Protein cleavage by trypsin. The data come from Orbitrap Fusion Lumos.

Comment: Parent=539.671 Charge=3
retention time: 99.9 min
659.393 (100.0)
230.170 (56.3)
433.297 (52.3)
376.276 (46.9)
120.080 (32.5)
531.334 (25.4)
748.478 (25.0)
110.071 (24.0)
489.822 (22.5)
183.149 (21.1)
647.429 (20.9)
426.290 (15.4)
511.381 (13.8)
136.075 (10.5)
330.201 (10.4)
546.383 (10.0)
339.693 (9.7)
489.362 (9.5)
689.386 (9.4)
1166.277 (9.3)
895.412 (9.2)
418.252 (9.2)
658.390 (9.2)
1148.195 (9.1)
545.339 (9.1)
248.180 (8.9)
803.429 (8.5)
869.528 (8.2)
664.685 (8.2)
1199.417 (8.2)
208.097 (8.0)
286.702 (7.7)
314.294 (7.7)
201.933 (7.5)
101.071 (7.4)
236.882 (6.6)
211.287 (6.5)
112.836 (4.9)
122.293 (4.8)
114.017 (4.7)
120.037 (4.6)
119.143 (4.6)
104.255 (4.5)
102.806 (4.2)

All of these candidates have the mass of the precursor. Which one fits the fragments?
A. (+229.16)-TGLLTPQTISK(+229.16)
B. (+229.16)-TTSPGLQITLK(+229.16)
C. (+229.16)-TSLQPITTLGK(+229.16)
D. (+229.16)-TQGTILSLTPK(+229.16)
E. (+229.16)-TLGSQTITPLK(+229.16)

C: (+229.16)-TSLQPITTLGK(+229.16). Looking at matched b and y ions, we get 1 for A, 2 for B, 9 for C, 1 for D and 2 for E.

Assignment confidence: 0.99
Labelled peaks: 101.071 Q immonium, 230.170 intact tag, 376.276 y1, 418.252 b2, 433.297 y2, 531.334 b3, 546.383 y3, 647.429 y4, 659.393 b4, 748.478 y5, 869.528 b6